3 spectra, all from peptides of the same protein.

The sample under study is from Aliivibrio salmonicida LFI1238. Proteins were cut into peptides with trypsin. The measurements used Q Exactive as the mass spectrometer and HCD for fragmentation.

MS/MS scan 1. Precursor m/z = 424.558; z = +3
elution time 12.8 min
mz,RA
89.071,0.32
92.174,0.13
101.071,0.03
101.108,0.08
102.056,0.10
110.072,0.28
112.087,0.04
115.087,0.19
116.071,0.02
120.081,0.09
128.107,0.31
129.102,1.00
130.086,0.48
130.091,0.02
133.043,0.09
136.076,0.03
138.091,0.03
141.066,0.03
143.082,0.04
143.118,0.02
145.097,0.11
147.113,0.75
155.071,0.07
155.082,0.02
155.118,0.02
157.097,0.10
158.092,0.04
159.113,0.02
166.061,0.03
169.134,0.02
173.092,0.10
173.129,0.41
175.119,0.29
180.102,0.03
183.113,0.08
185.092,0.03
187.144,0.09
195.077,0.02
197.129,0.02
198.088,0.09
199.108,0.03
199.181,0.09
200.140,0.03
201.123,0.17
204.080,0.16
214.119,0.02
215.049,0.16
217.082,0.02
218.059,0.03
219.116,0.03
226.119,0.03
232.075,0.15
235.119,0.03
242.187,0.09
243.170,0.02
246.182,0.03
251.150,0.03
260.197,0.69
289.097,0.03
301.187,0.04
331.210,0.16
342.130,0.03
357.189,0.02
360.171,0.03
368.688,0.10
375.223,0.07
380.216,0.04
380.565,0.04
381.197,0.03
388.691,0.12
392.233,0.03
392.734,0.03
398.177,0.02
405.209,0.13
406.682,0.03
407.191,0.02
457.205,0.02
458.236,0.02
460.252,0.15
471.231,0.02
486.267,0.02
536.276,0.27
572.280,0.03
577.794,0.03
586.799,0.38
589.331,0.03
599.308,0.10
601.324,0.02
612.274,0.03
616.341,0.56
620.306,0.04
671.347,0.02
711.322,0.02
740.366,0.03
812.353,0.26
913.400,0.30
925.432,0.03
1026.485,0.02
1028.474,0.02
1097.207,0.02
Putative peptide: VTAERNPEDLK
Probability: 99%
Fragment assignments:
- y1, 147.113
- y2, 260.197
- y3, 375.223
- y5, 601.324
- y9++, 536.276
- y10++, 586.799
- b2, 201.123
- b6, 671.347
- y1-H2O, 129.102
- y1-NH3, 130.086
- y2-H2O, 242.187
- y2-NH3, 243.170
- y10-H2O++, 577.794
- b2-H2O, 183.113
- a2, 173.129
- internal-PED, 342.130
- internal-AER, 357.189
- internal-TAER, 458.236
- internal-AERN, 471.231
- imm. K, 101.108
- imm. E, 102.056
- imm. R-NH3, 112.087

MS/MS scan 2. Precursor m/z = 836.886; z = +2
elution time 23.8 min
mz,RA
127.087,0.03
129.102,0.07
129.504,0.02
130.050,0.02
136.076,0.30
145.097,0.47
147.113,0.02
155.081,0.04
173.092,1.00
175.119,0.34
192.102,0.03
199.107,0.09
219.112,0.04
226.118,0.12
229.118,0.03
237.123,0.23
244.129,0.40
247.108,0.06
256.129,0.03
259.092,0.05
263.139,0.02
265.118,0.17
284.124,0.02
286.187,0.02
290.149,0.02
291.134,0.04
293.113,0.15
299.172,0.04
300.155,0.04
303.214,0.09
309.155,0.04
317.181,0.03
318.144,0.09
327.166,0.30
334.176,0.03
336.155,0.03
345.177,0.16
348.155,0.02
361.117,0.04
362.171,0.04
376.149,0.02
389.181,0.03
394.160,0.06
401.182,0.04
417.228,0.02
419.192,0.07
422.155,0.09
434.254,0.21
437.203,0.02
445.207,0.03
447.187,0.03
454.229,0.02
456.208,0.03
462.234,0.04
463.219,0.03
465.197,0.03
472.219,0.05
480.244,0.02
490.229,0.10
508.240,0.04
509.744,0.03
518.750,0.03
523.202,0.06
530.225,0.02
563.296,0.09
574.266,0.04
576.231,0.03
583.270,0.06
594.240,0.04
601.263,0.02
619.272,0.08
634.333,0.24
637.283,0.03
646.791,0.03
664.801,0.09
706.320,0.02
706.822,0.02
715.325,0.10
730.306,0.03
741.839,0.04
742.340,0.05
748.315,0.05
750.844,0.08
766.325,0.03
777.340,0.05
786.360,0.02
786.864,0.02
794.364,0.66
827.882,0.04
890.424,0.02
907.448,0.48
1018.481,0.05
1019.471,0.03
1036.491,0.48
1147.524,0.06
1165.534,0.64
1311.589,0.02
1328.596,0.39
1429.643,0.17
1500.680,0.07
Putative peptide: TAATYEEIC(+57.02)AEMKR
Probability: 99%
Fragment assignments:
- y1, 175.119
- y2, 303.214
- y3, 434.254
- y4, 563.296
- y5, 634.333
- y6, 794.364
- y7, 907.448
- y7++, 454.229
- y8, 1036.491
- y8++, 518.750
- y9, 1165.534
- y9++, 583.270
- y10, 1328.596
- y10++, 664.801
- y11, 1429.643
- y11++, 715.325
- y12, 1500.680
- y12++, 750.844
- y13++, 786.360
- b2, 173.092
- b3, 244.129
- b4, 345.177
- b5, 508.240
- b6, 637.283
- b7, 766.325
- y2-NH3, 286.187
- y3-NH3, 417.228
- y6-NH3, 777.340
- y7-NH3, 890.424
- y8-H2O, 1018.481
- y8-NH3, 1019.471
- y8-H2O++, 509.744
- y9-H2O, 1147.524
- y9-H2O++, 574.266
- y11-H2O++, 706.320
- y12-H2O++, 741.839
- b2-H2O, 155.081
- b3-H2O, 226.118
- b4-H2O, 327.166
- b5-H2O, 490.229
- b6-H2O, 619.272
- b7-H2O, 748.315
- a2, 145.097
- a4, 317.181
- a5, 480.244
- precursor-H2O++, 827.882
- internal-TY-CO, 237.123
- internal-TY-H2O, 247.108
- internal-EE, 259.092
- internal-TY, 265.118
- internal-YE, 293.113
- internal-ATY-H2O, 318.144
- internal-ATY, 336.155
- internal-C(+57.02)AE, 361.117
- internal-TYE-H2O, 376.149
- internal-TYE, 394.160
- internal-YEE, 422.155
- internal-ATYE, 465.197
- internal-TYEE, 523.202
- imm. Y, 136.076
- y11-H2O++ 13C, 706.822
- y12-H2O++ 13C, 742.340
- y13++ 13C, 786.864

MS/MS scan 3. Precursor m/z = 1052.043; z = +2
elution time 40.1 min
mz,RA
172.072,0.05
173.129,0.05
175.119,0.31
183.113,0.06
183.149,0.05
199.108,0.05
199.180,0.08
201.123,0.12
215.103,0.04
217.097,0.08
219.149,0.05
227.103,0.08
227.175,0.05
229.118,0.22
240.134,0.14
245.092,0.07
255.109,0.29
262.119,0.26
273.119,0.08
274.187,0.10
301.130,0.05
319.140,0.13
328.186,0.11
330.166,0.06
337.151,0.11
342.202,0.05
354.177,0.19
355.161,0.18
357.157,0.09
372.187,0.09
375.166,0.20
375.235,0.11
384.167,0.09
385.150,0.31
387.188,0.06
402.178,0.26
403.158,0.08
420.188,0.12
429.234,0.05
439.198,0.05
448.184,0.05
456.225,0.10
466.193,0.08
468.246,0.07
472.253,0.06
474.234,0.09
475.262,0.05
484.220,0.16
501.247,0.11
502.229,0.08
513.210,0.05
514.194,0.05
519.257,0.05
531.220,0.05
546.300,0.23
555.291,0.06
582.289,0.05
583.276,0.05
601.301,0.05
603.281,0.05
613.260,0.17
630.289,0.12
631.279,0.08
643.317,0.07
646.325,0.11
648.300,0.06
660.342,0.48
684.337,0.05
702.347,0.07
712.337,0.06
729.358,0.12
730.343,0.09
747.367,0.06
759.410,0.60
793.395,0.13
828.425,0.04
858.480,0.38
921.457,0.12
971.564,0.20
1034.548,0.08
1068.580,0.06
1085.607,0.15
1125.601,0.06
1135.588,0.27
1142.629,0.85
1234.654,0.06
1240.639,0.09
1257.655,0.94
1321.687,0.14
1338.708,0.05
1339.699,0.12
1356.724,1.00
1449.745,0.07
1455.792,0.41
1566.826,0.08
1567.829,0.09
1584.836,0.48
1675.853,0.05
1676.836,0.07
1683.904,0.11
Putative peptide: FNGTVEVVDGNLVVNGNTVR
Probability: 99%
Fragment assignments:
- y1, 175.119
- y2, 274.187
- y3, 375.235
- y5, 546.300
- y6, 660.342
- y7, 759.410
- y8, 858.480
- y9, 971.564
- y10, 1085.607
- y11, 1142.629
- y12, 1257.655
- y13, 1356.724
- y14, 1455.792
- y15, 1584.836
- y16, 1683.904
- b2, 262.119
- b3, 319.140
- b4, 420.188
- b5, 519.257
- b6, 648.300
- b7, 747.367
- y4-NH3, 472.253
- y6-NH3, 643.317
- y10-NH3, 1068.580
- y11-NH3, 1125.601
- y12-NH3, 1240.639
- y13-H2O, 1338.708
- y13-NH3, 1339.699
- y15-H2O, 1566.826
- b2-NH3, 245.092
- b3-H2O, 301.130
- b4-H2O, 402.178
- b4-NH3, 403.158
- b5-H2O, 501.247
- b5-NH3, 502.229
- b6-H2O, 630.289
- b6-NH3, 631.279
- b7-H2O, 729.358
- b7-NH3, 730.343
- b8-H2O, 828.425
- internal-NG, 172.072
- internal-TV-CO, 173.129
- internal-TV-H2O, 183.113
- internal-TV, 201.123
- internal-VD, 215.103
- internal-VE, 229.118
- internal-NGT-H2O, 255.109
- internal-NGT, 273.119
- internal-VEV, 328.186
- internal-TVE, 330.166
- internal-NGTV, 372.187
- internal-GTVE, 387.188
- internal-TVEV, 429.234
- y15-H2O 13C, 1567.829

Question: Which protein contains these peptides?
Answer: Glyceraldehyde-3-phosphate dehydrogenase (gap, B6ENP0).

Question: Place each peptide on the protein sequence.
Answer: FNGTVEVVDGNLVVNGNTVR (54-73), VTAERNPEDLK (74-84), TAATYEEICAEMKR (248-261).

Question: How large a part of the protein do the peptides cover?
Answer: Sequence coverage: 45/330 residues, 14%.